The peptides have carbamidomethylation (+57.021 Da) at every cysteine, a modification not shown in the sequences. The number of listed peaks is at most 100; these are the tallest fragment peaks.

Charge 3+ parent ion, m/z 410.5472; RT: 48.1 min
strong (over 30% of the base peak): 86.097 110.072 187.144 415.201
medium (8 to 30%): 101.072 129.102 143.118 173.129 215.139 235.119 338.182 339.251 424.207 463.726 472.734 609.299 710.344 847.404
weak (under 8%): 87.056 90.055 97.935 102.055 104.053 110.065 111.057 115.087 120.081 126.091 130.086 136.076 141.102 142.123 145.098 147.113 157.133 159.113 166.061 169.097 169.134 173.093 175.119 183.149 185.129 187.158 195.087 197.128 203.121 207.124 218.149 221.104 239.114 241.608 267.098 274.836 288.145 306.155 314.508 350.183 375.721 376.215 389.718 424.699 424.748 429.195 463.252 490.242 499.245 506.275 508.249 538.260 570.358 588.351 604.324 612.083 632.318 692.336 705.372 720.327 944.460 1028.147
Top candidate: TLAPHTAAEYR
Conf.: 99%
Elemental formula: C54H84N16O17; Calculated mass: 1228.6200 Da; Mass error: -0.2 ppm; Explained intensity: 74%; Cleavages seen: 8 of 10; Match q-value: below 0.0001; Taxon: Nematostella vectensis; Order not fixed by the main ion series: T1-L2, A8-E9
Annotated peaks: 175.119 (y1); 338.182 (y2); 538.260 (y4); 609.299 (y5); 710.344 (y6); 847.404 (y7); 424.207 (y7^2); 944.460 (y8); 472.734 (y8^2); 508.249 (y9^2); 215.139 (b2); 692.336 (y6-H2O); 415.201 (y7-H2O^2); 463.726 (y8-H2O^2); 499.245 (y9-H2O^2); 197.128 (b2-H2O); 187.144 (a2); 141.102 (int. AP-CO); 145.098 (int. TA-CO); 157.133 (int. LA-CO); 169.097 (int. AP); 173.093 (int. TA); 185.129 (int. LA); 207.124 (int. PH-CO); 221.104 (int. HT-H2O); 235.119 (int. PH); 239.114 (int. HT); 306.155 (int. APH); 86.097 (L/I immonium); 102.055 (E immonium); 110.072 (H immonium); 136.076 (Y immonium)

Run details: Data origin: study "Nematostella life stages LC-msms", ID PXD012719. The sample comes from Nematostella vectensis. Enzymatic digestion was performed using trypsin. Acquisition details: instrument Q Exactive, fragmentation HCD.